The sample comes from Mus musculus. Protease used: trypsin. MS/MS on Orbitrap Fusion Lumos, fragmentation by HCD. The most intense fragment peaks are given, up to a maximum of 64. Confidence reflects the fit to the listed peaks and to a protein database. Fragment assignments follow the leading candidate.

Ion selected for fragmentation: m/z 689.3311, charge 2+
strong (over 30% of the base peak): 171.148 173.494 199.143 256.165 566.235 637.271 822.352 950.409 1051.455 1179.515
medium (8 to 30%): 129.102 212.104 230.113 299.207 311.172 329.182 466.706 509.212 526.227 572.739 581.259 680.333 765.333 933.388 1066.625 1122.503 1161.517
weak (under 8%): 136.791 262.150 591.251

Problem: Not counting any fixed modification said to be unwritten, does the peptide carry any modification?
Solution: Yes. Mods: carbamidomethylation on C12.

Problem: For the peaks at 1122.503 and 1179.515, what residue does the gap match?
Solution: Peak-to-peak difference 57.012; matches glycine (G), residue mass 57.021.

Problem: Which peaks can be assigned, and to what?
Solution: y2 = 262.150; y4 = 509.212; y5 = 566.235; y6 = 637.271; y7 = 765.333; y8 = 822.352; y9 = 950.409; y10 = 1051.455; y10(2+) = 526.227; y11 = 1122.503; y12 = 1179.515; b2 = 199.143; b3 = 256.165; y9-NH3 = 933.388; y9-H2O(2+) = 466.706; y12-H2O(2+) = 581.259; a2 = 171.148; int(TQ-H2O) = 212.104; int(TQ) = 230.113; int(VGAT) = 329.182

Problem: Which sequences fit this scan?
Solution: VVGATQGQAGSC[Carbamidomethyl]SR
Assignment confidence: 0.99

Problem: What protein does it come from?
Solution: Eukaryotic translation initiation factor 4B (Eif4b, Q8BGD9), residues 532 to 545.

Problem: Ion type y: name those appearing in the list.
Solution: y2, y4, y5, y6, y7, y8, y9, y10, y11 and y12.